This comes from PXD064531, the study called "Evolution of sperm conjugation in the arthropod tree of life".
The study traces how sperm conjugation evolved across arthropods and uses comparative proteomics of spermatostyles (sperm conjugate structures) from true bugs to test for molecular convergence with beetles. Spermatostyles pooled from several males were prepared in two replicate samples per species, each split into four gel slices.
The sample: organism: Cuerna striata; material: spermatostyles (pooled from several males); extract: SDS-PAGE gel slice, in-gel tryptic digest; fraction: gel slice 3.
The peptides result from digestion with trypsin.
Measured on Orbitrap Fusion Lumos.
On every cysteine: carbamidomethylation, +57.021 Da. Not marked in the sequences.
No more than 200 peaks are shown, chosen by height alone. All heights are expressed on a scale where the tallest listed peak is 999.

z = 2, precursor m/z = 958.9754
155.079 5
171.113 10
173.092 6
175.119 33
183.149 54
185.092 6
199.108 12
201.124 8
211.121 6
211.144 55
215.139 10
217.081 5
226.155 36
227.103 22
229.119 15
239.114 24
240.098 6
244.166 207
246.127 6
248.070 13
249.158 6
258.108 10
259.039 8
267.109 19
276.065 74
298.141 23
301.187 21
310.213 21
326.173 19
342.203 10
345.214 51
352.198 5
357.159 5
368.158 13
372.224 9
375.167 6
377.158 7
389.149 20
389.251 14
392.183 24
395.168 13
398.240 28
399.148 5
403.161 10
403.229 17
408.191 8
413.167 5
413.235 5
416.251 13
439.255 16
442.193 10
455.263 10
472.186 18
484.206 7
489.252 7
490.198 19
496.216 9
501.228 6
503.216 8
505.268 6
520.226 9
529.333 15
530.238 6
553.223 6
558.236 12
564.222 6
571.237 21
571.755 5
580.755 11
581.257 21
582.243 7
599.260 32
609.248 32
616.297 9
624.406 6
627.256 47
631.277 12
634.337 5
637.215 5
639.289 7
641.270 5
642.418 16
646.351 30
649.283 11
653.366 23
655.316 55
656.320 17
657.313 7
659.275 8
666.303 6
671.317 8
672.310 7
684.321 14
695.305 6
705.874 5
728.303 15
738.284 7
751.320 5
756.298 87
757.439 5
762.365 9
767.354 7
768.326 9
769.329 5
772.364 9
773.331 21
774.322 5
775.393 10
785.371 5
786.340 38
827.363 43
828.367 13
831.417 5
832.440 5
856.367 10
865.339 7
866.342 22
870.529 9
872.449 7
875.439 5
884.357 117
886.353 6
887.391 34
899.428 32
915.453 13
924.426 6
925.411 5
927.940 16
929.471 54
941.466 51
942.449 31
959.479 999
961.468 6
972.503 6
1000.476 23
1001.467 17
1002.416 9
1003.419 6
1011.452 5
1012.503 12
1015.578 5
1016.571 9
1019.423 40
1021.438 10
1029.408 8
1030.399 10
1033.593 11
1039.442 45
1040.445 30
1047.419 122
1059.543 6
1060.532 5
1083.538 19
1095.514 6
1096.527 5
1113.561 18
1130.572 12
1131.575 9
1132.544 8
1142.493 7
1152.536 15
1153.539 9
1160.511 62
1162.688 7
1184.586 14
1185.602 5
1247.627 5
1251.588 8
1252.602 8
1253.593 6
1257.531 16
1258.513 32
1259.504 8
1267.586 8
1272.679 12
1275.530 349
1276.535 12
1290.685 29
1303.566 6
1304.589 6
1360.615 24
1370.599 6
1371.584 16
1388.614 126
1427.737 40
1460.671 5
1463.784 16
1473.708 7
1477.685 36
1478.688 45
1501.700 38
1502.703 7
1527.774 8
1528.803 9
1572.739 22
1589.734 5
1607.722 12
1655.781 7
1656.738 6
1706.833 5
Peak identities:
244.166 → y2
345.214 → y3
416.251 → y4
529.333 → y5
642.418 → y6
757.439 → y7
870.529 → y8
1033.593 → y9
1290.685 → y11
1528.803 → y13
276.065 → b2
389.149 → b3
490.198 → b4
627.256 → b5
756.298 → b6
884.357 → b7
1047.419 → b8
1160.511 → b9
580.755 → b9 2+
1275.530 → b10
1388.614 → b11
1501.700 → b12
1572.739 → b13
226.155 → y2-H2O
398.240 → y4-H2O
624.406 → y6-H2O
1015.578 → y9-H2O
1016.571 → y9-NH3
1272.679 → y11-H2O
705.874 → y12-NH3 2+
472.186 → b4-H2O
609.248 → b5-H2O
738.284 → b6-H2O
866.342 → b7-H2O
1029.408 → b8-H2O
1030.399 → b8-NH3
1142.493 → b9-H2O
571.755 → b9-H2O 2+
1257.531 → b10-H2O
1258.513 → b10-NH3
1370.599 → b11-H2O
1371.584 → b11-NH3
1655.781 → b14-H2O
248.070 → a2
599.260 → a5
728.303 → a6
856.367 → a7
1019.423 → a8
1360.615 → a11
1473.708 → a12
171.113 → internal TP-CO
173.092 → internal AT
199.108 → internal TP
201.124 → internal LD-CO
211.121 → internal TH-CO
215.139 → internal LT
229.119 → internal LD
239.114 → internal TH
240.098 → internal EQ-H2O
258.108 → internal EQ
267.109 → internal HE
342.203 → internal LDL
352.198 → internal LTH
357.159 → internal CLT-H2O
368.158 → internal THE
375.167 → internal CLT
377.158 → internal HEQ-H2O
392.183 → internal YLD
395.168 → internal HEQ
496.216 → internal THEQ
505.268 → internal YLDL
1276.535 → b10 isotope
1502.703 → b12 isotope
Plausible peptides: {"DCLTHEQYLDLLATPK": "firm, 99%"}
PTMs: only the fixed ones | Chemical formula: C84H133N21O28S | Precursor mass error: +0.7 ppm | Share of listed intensity explained: 44% | Bonds covered: 13 of 15 | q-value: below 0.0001 | Protein match: Uncharacterized protein (g.23425, A0A1B6G8Q9) | Order not shown by the fragments: D1-C2, P15-K16